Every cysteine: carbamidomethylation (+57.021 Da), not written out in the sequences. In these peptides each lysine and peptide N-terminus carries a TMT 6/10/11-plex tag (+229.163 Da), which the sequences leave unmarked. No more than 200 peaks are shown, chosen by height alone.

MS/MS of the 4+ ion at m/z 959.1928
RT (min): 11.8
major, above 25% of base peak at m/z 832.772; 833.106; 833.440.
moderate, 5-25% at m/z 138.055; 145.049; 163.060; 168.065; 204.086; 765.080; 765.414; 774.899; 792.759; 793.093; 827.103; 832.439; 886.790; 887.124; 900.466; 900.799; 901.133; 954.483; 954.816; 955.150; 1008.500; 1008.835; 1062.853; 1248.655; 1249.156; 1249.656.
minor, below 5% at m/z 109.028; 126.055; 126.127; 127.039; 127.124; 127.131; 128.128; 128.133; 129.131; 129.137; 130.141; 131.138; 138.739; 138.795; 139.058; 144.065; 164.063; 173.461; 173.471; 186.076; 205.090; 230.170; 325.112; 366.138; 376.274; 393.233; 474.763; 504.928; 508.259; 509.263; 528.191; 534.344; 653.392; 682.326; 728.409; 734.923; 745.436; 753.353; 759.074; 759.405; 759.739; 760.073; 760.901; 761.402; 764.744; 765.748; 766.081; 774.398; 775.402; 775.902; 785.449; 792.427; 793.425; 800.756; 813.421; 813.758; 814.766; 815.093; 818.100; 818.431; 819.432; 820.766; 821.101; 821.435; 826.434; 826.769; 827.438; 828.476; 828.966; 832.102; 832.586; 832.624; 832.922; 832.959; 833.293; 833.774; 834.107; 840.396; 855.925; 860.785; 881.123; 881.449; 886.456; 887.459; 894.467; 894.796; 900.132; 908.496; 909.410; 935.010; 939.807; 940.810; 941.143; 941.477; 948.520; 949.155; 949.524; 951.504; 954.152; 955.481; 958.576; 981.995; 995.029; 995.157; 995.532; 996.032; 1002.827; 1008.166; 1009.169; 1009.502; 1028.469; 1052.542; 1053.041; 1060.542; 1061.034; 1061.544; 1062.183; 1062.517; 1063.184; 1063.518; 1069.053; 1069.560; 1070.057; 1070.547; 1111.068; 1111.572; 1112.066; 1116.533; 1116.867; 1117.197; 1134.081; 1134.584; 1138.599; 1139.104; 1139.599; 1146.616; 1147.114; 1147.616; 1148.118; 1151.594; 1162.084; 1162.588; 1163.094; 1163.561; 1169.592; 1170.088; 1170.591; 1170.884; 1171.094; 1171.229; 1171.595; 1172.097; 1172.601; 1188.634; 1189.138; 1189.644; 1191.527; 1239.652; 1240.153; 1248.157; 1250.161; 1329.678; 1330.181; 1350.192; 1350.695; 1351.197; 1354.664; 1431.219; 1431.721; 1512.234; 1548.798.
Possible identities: {"YDSSASSTYKPN(HexNAc2Hex7)GTK": "fairly high"}
Modified residues: an N-glycan of composition HexNAc2Hex7 on N12
Formula: C150[13C]12H260N23[15N]3O78
Theoretical neutral mass: 3832.7491 Da
Precursor error: -1.8 ppm
Matched intensity: 69%
Bonds covered: 4 of 14
Order not fixed by the main ion series: Y1-D2, S3-A5, S6-K10, P11-N12, G13-K15
What each peak is: 126.127: tag reporter, 127.124: tag reporter, 127.131: tag reporter, 128.128: tag reporter, 128.133: tag reporter, 129.131: tag reporter, 129.137: tag reporter, 130.141: tag reporter, 131.138: tag reporter, 138.055: HexNAc fragment, 139.058: HexNAc fragment 13C, 144.065: HexNAc fragment, 168.065: HexNAc-2H2O, 186.076: HexNAc-H2O, 204.086: HexNAc, 205.090: HexNAc 13C, 230.170: intact tag, 366.138: HexHexNAc, 508.259: b2+, 509.263: b2+ 13C, 534.344: y3+, 753.353: b5+, 765.080: Y0+++, 765.414: Y0+++ 13C, 765.748: Y0+++ 13C2, 766.081: Y0+++ 13C3, 774.899: b10++, 775.402: b10++ 13C, 775.902: b10++ 13C2, 832.772: Y1+++, 833.106: Y1+++ 13C, 833.440: Y1+++ 13C2, 833.774: Y1+++ 13C3, 900.466: Y2+++, 900.799: Y2+++ 13C, 901.133: Y2+++ 13C2, 954.483: Y3+++, 954.816: Y3+++ 13C, 955.150: Y3+++ 13C2, 955.481: Y3+++ 13C3, 1008.500: Y4+++, 1008.835: Y4+++ 13C, 1009.169: Y4+++ 13C2, 1009.502: Y4+++ 13C3, 1062.517: Y5+++, 1062.853: Y5+++ 13C, 1063.184: Y5+++ 13C2, 1063.518: Y5+++ 13C3, 1147.114: Y0++, 1147.616: Y0++ 13C, 1148.118: Y0++ 13C2, 1248.655: Y1++, 1249.156: Y1++ 13C, 1249.656: Y1++ 13C2, 1250.161: Y1++ 13C3

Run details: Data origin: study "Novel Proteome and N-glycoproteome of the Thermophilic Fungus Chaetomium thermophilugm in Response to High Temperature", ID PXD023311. Taxonomy: Thermochaetoides thermophila. Proteolytic enzyme: trypsin. For these measurements the instrument was Q Exactive Plus and fragmentation was done by HCD.